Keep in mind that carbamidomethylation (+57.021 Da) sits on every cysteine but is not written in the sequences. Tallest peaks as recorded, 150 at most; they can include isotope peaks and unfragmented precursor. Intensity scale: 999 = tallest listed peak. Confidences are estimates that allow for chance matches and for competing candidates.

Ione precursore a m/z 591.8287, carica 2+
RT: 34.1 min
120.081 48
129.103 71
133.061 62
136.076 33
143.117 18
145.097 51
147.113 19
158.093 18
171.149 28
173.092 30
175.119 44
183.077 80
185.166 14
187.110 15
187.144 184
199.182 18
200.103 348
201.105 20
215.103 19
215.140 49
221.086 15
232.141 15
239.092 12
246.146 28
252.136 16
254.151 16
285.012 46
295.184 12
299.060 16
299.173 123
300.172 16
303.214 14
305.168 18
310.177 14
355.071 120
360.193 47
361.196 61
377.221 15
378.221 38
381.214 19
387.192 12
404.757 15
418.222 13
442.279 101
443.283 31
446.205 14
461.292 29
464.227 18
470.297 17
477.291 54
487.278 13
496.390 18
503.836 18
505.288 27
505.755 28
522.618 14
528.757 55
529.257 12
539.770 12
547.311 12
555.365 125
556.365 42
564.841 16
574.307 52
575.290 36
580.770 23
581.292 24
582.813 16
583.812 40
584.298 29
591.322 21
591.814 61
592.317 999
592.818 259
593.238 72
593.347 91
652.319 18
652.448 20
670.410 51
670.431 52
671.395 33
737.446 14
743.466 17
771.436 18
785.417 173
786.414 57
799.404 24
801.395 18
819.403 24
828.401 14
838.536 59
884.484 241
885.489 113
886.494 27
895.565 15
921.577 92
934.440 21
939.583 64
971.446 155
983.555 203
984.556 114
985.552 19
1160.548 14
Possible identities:
1) AQVVN[+0.9840]DLPIGR, probability 98%
PTMs: deamidation on N5
Formula: C51H87N15O17
Calculated mass: 1181.6404 Da
Precursor error: +2.0 ppm
Bond coverage: 7 of 10
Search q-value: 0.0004
Neutral mass: 1181.643 Da
Order not fixed by the main ion series: A1-Q2, N5-D6, P8-I9
Annotation: 200.10 -> b2, 884.48 -> y8, 983.56 -> y9, 785.42 -> y7, 555.37 -> y5, 299.17 -> b3, 984.56 -> y9 iso1, 885.49 -> y8 iso1, 442.28 -> y4, 183.08 -> b2-NH3, 786.41 -> y7 iso1, 175.12 -> y1, 556.37 -> y5 iso1, 443.28 -> y4 iso1, 886.49 -> y8 iso2, 201.11 -> b2 iso1, 985.55 -> y9 iso2, 381.21 -> b4-NH3, 158.09 -> y1-NH3, 232.14 -> y2, 547.31 -> y10-H2O 2+

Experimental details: The protein sample was treated with trypsin for digestion. How were the spectra acquired? On LTQ Orbitrap Elite, using HCD.